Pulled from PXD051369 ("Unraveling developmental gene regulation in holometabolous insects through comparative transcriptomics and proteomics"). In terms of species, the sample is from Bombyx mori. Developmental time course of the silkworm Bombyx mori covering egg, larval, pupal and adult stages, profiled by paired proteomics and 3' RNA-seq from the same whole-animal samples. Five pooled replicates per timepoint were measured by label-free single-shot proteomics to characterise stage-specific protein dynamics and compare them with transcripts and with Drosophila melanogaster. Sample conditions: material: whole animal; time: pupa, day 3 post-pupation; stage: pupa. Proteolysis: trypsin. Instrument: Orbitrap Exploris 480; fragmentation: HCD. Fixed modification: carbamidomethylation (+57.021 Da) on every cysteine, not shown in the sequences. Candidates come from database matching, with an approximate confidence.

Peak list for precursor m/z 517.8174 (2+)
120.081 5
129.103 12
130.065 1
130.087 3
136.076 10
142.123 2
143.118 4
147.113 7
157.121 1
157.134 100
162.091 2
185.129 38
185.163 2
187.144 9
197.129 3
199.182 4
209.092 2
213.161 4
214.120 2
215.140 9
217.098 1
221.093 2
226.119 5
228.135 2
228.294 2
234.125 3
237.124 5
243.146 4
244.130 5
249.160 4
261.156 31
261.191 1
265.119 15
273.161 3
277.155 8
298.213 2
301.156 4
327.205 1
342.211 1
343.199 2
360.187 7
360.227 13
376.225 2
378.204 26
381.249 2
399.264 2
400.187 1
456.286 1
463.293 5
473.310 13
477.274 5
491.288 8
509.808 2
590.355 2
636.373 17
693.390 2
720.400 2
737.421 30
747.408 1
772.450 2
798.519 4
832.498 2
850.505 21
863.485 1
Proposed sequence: AIITYLVNK (0.99)
Explained intensity: 85%
Backbone bonds with an ion: 7 of 8
Order not shown by the fragments: A1-I2
Peaks accounted for:
120.081 5 unknown
129.103 12 y1-18
130.065 1 unknown
130.087 3 y1-17
136.076 10 immonium Y
142.123 2 unknown
143.118 4 unknown
147.113 7 y1
157.121 1 unknown
157.134 100 a2
162.091 2 unknown
185.129 38 b2
185.163 2 unknown
187.144 9 internal IT-28
197.129 3 internal IT-18
199.182 4 unknown
209.092 2 unknown
213.161 4 internal LV
214.120 2 internal VN
215.140 9 internal IT
217.098 1 unknown
221.093 2 unknown
226.119 5 unknown
228.135 2 unknown
228.294 2 unknown
234.125 3 unknown
237.124 5 internal TY-28
243.146 4 y2-18
244.130 5 y2-17
249.160 4 internal YL-28
261.156 31 y2
261.191 1 unknown
265.119 15 internal TY
273.161 3 unknown
277.155 8 internal YL
298.213 2 b3
301.156 4 unknown
327.205 1 internal LVN
342.211 1 unknown
343.199 2 y3-17
360.187 7 unknown
360.227 13 y3
376.225 2 internal YLV
378.204 26 internal ITY
381.249 2 b4-18
399.264 2 b4
400.187 1 unknown
456.286 1 y4-17
463.293 5 unknown
473.310 13 y4
477.274 5 internal TYLV
491.288 8 internal IITY
509.808 2 unknown
590.355 2 unknown
636.373 17 y5
693.390 2 unknown
720.400 2 y6-17
737.421 30 y6
747.408 1 unknown
772.450 2 unknown
798.519 4 unknown
832.498 2 y7-18
850.505 21 y7
863.485 1 unknown